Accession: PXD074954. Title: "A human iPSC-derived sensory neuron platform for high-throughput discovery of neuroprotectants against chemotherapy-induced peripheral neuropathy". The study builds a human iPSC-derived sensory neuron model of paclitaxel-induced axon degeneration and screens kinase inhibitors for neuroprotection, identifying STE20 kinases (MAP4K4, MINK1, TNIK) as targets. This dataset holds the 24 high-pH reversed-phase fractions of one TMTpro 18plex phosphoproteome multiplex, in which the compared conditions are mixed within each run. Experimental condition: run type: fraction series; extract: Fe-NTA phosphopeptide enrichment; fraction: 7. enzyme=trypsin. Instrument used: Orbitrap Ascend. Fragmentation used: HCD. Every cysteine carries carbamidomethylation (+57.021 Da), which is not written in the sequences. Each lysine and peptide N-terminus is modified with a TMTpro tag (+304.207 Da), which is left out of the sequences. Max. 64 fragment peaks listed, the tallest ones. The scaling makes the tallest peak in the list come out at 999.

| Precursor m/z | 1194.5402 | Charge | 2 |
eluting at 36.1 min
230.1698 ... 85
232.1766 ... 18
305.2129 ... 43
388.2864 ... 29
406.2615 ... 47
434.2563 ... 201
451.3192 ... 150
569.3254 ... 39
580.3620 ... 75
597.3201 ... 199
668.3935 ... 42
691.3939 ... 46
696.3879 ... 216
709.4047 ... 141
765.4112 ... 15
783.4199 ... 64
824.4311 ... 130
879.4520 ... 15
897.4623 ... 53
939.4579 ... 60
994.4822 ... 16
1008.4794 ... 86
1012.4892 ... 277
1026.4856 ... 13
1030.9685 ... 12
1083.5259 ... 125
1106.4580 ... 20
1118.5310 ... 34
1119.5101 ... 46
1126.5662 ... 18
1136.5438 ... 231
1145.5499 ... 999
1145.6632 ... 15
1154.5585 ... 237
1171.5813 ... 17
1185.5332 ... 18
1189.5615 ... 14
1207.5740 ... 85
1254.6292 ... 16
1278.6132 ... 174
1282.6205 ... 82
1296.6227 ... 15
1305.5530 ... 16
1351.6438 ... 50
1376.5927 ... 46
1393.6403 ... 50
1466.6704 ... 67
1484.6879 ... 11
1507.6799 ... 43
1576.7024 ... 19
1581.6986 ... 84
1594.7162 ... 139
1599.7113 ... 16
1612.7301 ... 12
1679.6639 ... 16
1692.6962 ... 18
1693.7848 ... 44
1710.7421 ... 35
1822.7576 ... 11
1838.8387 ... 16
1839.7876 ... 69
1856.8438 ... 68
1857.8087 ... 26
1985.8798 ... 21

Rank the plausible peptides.
EYVSNDAAQS[+79.9663]DDEEK (99%)

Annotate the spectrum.
y1 +K (451.3192) | y2 +E (580.3620) | y3 +E (709.4047) | y4 +D (824.4311) | y5 +D (939.4579) | y6 +S[+79.9663] (1106.4580) | y8 +AQ (1305.5530) | y9 +A (1376.5927) | y12 +SND (1692.6962) | b1 +E (434.2563) | b2 +Y (597.3201) | b3 +V (696.3879) | b4 +S (783.4199) | b5 +N (897.4623) | b6 +D (1012.4892) | b7 +A (1083.5259) | b8 +A (1154.5585) | b9 +Q (1282.6205) | b12 +S[+79.9663]DD (1679.6639) | y3-H2O (691.3939) | y6-H3PO4 (1008.4794) | y8-H3PO4 (1207.5740) | y9-H3PO4 (1278.6132) | y10-H3PO4 (1393.6403) | y11-H3PO4 (1507.6799) | y12-H3PO4 (1594.7162) | y13-H3PO4 (1693.7848) | y14-H3PO4 (1856.8438) | b4-H2O (765.4112) | b5-H2O (879.4520) | b6-H2O (994.4822) | b8-H2O (1136.5438) | b10-H3PO4 (1351.6438) | b11-H3PO4 (1466.6704) | b12-H3PO4 (1581.6986) | b13-H3PO4 (1710.7421) | b14-H3PO4 (1839.7876) | a1 (406.2615) | a2 (569.3254) | a3 (668.3935) | a8 (1126.5662) | a9 (1254.6292) | precursor-H3PO4++ (1145.5499) | precursor-H2O++ (1185.5332) | whole tag (305.2129)

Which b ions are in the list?
b1, b2, b3, b4, b5, b6, b7, b8, b9 and b12.

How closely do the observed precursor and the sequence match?
Calculated m/z: 1194.5404; error: -0.2 ppm.